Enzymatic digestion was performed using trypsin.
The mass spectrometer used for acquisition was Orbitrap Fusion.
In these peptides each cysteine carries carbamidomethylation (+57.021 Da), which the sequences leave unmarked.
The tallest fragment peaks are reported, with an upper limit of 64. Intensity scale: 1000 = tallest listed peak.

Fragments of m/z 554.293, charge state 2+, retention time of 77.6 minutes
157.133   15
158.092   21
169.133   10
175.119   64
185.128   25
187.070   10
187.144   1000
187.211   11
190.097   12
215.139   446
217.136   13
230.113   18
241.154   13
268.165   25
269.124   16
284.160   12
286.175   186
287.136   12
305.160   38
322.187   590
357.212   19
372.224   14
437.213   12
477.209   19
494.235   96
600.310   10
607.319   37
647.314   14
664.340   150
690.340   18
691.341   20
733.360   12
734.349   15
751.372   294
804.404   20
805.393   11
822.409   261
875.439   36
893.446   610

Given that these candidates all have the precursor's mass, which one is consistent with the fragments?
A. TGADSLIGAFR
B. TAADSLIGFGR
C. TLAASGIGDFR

C. b and y ion matches: 3 for A, 1 for B and 12 for C.

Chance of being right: 99%
Labelled peaks: 157.133 = internal LA-CO, 158.092 = y1-NH3, 175.119 = y1, 185.128 = internal LA, 187.144 = a2, 215.139 = b2, 230.113 = internal AAS, 268.165 = b3-H2O, 286.175 = b3, 287.136 = internal AASG, 305.160 = y2-NH3, 322.187 = y2, 357.212 = b4, 437.213 = y3, 477.209 = y4-NH3, 494.235 = y4, 607.319 = y5, 647.314 = y6-NH3, 664.340 = y6, 733.360 = y7-H2O, 734.349 = y7-NH3, 751.372 = y7, 804.404 = y8-H2O, 822.409 = y8, 875.439 = y9-H2O, 893.446 = y9